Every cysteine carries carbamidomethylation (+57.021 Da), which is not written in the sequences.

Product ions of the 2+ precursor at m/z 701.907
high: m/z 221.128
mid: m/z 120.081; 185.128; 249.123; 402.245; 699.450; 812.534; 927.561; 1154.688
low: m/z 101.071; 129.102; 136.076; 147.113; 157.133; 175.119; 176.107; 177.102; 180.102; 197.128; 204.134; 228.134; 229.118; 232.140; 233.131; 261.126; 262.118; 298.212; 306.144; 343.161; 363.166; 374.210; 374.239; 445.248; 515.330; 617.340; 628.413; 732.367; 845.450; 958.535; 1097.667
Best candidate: TFGGLDIALLGIGR
P(correct): 0.99
Precursor neutral mass: 1401.799 Da
Ion assignments: 221.128 is a2, 699.450 is y7, 1154.688 is y12, 120.081 is Imm-F, 927.561 is y9, 402.245 is y4, 812.534 is y8, 249.123 is b2, 628.413 is y6, 515.330 is y5, 343.161 is int GGLD, 232.140 is y2, 175.119 is y1, 228.134 is int GGL, 1097.667 is y11, 306.144 is b3, 363.166 is b4, 262.118 is int FGG, 229.118 is int LD
Likely also present: ALLM[Oxidation]ILDGWGIGK, charge 2, m/z 701.89; its peaks: 147.113 is y1, 185.128 is b2, 204.134 is y2, 298.212 is b3, 374.239 is y4, 445.248 is b4, 617.340 is y6, 732.367 is y7, 845.450 is y8, 958.535 is y9

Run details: The proteins were cleaved with trypsin. Instrument: Q Exactive, HCD.